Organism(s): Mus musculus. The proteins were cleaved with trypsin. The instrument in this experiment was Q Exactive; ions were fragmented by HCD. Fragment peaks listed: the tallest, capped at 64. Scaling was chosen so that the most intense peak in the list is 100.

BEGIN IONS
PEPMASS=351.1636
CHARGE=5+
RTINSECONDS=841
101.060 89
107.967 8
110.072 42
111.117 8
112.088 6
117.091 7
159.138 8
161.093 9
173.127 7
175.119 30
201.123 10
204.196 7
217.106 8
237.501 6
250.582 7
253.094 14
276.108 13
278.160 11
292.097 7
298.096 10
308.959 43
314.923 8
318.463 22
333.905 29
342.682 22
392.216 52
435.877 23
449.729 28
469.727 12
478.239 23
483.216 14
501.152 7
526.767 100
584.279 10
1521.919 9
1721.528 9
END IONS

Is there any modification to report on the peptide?
Yes, record carbamidomethylation on C4.

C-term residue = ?
Arginine, symbol R.

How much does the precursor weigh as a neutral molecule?
1750.782 Da, where the mass equals 5 times (m/z − 1.00728).

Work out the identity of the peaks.
175.12	y1
278.16	y4(2+)
342.68	y5(2+)
392.22	y6(2+)
449.73	y7(2+)
478.24	y8(2+)
526.77	y9(2+)
584.28	y10(2+)
201.12	b2
469.73	y8-NH3(2+)
173.13	a2
253.09	HD internal
298.10	C(+57.02)H internal
110.07	Imm-H
112.09	Imm-R-NH3

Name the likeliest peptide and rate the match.
VTSC(+57.02)HDPGDVEHSRR
ID confidence: very high, 99%

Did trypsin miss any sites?
1; cleavage was missed after R14.

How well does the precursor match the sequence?
The deviation from the calculated m/z of 351.1634 is +0.6 ppm.